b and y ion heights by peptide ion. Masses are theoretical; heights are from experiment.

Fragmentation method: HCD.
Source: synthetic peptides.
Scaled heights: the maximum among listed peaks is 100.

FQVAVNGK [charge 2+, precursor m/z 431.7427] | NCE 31
147.113	19	y(1)
204.134	12	y(2)
244.645	3	y(5)²⁺
276.134	53	b(2)
294.179	1	y(6)²⁺
318.177	42	y(3)
375.203	10	b(3)
417.246	22	y(4)
446.240	2	b(4)
488.283	38	y(5)
545.308	1	b(5)
587.351	100	y(6)
715.410	5	y(7)

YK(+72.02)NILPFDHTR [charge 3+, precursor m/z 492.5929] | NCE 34
175.119	16	y(1)
207.116	2	y(3)²⁺
276.167	5	y(2)
338.164	2	y(5)²⁺
364.187	33	b(2)
386.690	26	y(6)²⁺
413.226	40	y(3)
443.233	3	y(7)²⁺
478.230	40	b(3)
528.253	19	y(4)
591.314	22	b(4)
675.321	24	y(5)
704.398	2	b(5)
772.374	100	y(6)
885.458	13	y(7)
998.542	2	y(8)
1112.585	1	y(9)

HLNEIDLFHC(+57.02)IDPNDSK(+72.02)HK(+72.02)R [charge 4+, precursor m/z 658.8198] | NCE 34
175.119	37	y(1)
251.150	66	b(2)
256.651	16	y(3)²⁺
304.164	2	b(5)²⁺
356.709	9	y(4)²⁺
361.677	2	b(6)²⁺
365.193	7	b(3)
375.235	36	y(2)
400.225	28	y(5)²⁺
457.738	12	y(6)²⁺
494.236	27	b(4)
512.294	71	y(3)
514.760	9	y(7)²⁺
560.283	8	b(9)²⁺
563.286	100	y(8)²⁺
607.320	10	b(5)
620.799	13	y(9)²⁺
640.298	4	b(10)²⁺
677.341	6	y(10)²⁺
712.410	26	y(4)
722.347	45	b(6)
799.442	42	y(5)
835.431	26	b(7)
914.469	24	y(6)
982.499	31	b(8)
1028.512	17	y(7)
1119.558	5	b(9)
1125.565	58	y(8)
1240.592	17	y(9)
1353.676	7	y(10)

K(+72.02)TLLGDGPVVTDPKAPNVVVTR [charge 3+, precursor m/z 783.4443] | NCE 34
175.119	17	y(1)
276.167	7	y(2)
302.171	24	b(2)
375.235	4	y(3)
392.737	2	y(7)²⁺
415.255	28	b(3)
474.303	4	y(4)
492.303	3	y(9)²⁺
528.339	4	b(4)
540.830	14	y(10)²⁺
648.867	3	y(12)²⁺
698.401	6	y(13)²⁺
757.409	2	b(7)
784.468	30	y(7)
796.462	10	y(15)²⁺
824.973	25	y(16)²⁺
855.505	17	y(8)
882.486	5	y(17)²⁺
910.997	24	y(18)²⁺
967.539	16	y(19)²⁺
983.600	4	y(9)
1024.081	10	y(20)²⁺
1074.605	3	y(21)²⁺
1080.652	100	y(10)
1195.679	13	y(11)
1296.727	29	y(12)
1395.795	9	y(13)
1494.864	2	y(14)

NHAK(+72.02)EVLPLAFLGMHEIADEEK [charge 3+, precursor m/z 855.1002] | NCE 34
147.113	61	y(1)
252.109	100	b(2)
276.155	29	y(2)
323.146	40	b(3)
481.259	41	b(8)²⁺
523.262	38	b(4)
579.758	20	y(10)²⁺
591.262	25	y(5)
652.305	48	b(5)
704.346	18	y(6)
751.373	74	b(6)
864.457	89	b(7)
970.448	34	y(8)
1101.488	22	y(9)
1158.510	33	y(10)
1699.836	22	y(15)

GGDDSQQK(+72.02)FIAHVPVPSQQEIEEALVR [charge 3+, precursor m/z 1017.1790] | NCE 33
115.050	3	b(2)
175.119	14	y(1)
230.077	13	b(3)
274.187	3	y(2)
345.104	7	b(4)
432.136	8	b(5)
458.309	13	y(4)
560.195	4	b(6)
587.351	18	y(5)
678.813	6	b(12)²⁺
688.253	4	b(7)
699.865	42	y(12)²⁺
716.394	28	y(6)
728.347	2	b(13)²⁺
797.925	3	y(14)²⁺
829.478	29	y(7)
888.369	7	b(8)
958.520	31	y(8)
1035.438	5	b(9)
1081.584	6	y(19)²⁺
1086.579	30	y(9)
1148.522	4	b(10)
1181.642	3	y(20)²⁺
1214.638	11	y(10)
1219.559	5	b(11)
1245.671	3	y(21)²⁺
1301.670	23	y(11)
1356.618	9	b(12)
1398.722	100	y(12)
1455.686	19	b(13)
1497.791	7	y(13)
1594.844	79	y(14)
1651.807	16	b(15)
1693.912	7	y(15)

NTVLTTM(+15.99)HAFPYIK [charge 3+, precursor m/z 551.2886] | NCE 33
147.113	100	y(1)
216.098	79	b(2)
260.197	49	y(2)
315.166	26	b(3)
423.260	15	y(3)
428.250	10	b(4)
438.242	24	y(7)²⁺
511.760	19	y(8)²⁺
520.313	95	y(4)
529.298	3	b(5)
562.284	25	y(9)²⁺
612.808	68	y(10)²⁺
667.381	44	y(5)
669.350	53	y(11)²⁺
718.884	15	y(12)²⁺
738.419	48	y(6)
769.408	4	y(13)²⁺
875.477	50	y(7)
914.440	3	b(8)
1022.513	10	y(8)
1123.560	14	y(9)
1224.608	16	y(10)

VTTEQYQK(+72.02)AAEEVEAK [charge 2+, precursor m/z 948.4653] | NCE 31
147.113	23	y(1)
201.123	35	b(2)
218.150	53	y(2)
302.171	7	b(3)
347.193	46	y(3)
431.214	16	b(4)
446.261	37	y(4)
523.772	1	y(9)²⁺
525.759	1	b(8)²⁺
559.272	17	b(5)
575.304	34	y(5)
587.801	1	y(10)²⁺
596.796	1	b(10)²⁺
661.317	1	b(11)²⁺
669.333	6	y(11)²⁺
704.346	46	y(6)
722.336	11	b(6)
775.373	65	b(13)²⁺
775.383	65	y(7)
839.894	5	b(14)²⁺
846.420	100	y(8)
850.394	14	b(7)
1046.536	72	y(9)
1050.510	5	b(8)
1121.547	5	b(9)
1174.595	39	y(10)
1192.584	2	b(10)
1321.627	2	b(11)
1337.658	51	y(11)
1465.717	14	y(12)
1594.760	7	y(13)
1678.781	2	b(14)
1695.807	3	y(14)
1796.855	1	y(15)

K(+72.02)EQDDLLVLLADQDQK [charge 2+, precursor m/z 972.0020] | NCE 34
147.113	7	y(1)
330.166	2	b(2)
390.198	23	y(3)
518.257	27	y(4)
633.284	28	y(5)
704.321	27	y(6)
817.405	47	y(7)
930.489	100	y(8)

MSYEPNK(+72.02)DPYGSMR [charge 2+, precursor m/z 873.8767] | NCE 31
175.119	7	y(1)
219.080	16	b(2)
306.159	6	y(2)
382.143	15	b(3)
393.191	3	y(3)
413.182	5	y(7)²⁺
450.213	10	y(4)
511.186	12	b(4)
513.240	1	y(8)²⁺
570.261	1	y(9)²⁺
608.238	1	b(5)
613.276	3	y(5)
618.788	39	y(10)²⁺
677.785	1	b(11)²⁺
683.309	1	y(11)²⁺
710.329	100	y(6)
722.281	1	b(6)
825.356	23	y(7)
922.398	1	b(7)
1025.472	8	y(8)
1037.424	1	b(8)
1134.477	1	b(9)
1139.515	9	y(9)
1236.568	84	y(10)
1297.541	1	b(10)
1365.610	6	y(11)
1528.674	1	y(12)
1615.706	2	y(13)

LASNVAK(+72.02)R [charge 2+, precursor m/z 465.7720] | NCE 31
175.119	18	y(1)
185.128	49	b(2)
272.160	9	b(3)
330.195	1	y(5)²⁺
373.711	2	y(6)²⁺
375.235	16	y(2)
386.203	3	b(4)
409.230	1	y(7)²⁺
446.272	64	y(3)
485.272	3	b(5)
545.341	26	y(4)
659.383	26	y(5)
746.416	100	y(6)
817.453	34	y(7)

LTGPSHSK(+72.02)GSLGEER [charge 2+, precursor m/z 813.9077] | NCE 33
175.119	30	y(1)
215.139	4	b(2)
304.162	39	y(2)
433.204	3	y(3)
490.226	16	y(4)
586.289	40	y(10)²⁺
593.304	13	b(6)
603.310	11	y(5)
629.805	6	y(11)²⁺
662.331	8	b(13)²⁺
678.331	36	y(12)²⁺
680.336	6	b(7)
690.342	6	y(6)
706.842	73	y(13)²⁺
747.363	53	y(7)
757.366	51	y(14)²⁺
880.452	6	b(8)
947.479	38	y(8)
1024.506	3	b(10)
1034.511	100	y(9)
1171.570	23	y(10)
1258.602	24	y(11)
1323.654	5	b(13)
1355.655	9	y(12)
1412.676	13	y(13)
1452.697	3	b(14)

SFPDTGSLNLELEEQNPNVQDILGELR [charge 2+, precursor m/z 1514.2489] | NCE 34
175.119	53	y(1)
288.203	28	y(2)
474.267	27	y(4)
587.351	24	y(5)
700.435	35	y(6)
815.462	30	y(7)
943.521	37	y(8)
1253.685	100	y(11)
1367.728	29	y(12)
1495.786	16	y(13)
1624.829	15	y(14)
1753.871	17	y(15)

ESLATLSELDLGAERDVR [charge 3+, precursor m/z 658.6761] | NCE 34
175.119	77	y(1)
195.111	8	y(3)²⁺
217.082	15	b(2)
274.187	100	y(2)
330.166	15	b(3)
373.201	5	y(6)²⁺
458.254	20	y(8)²⁺
636.831	6	y(11)²⁺
680.347	39	y(12)²⁺
736.889	19	y(13)²⁺
787.413	49	y(14)²⁺
822.931	35	y(15)²⁺
879.473	17	y(16)²⁺
915.501	7	y(8)
1030.528	5	y(9)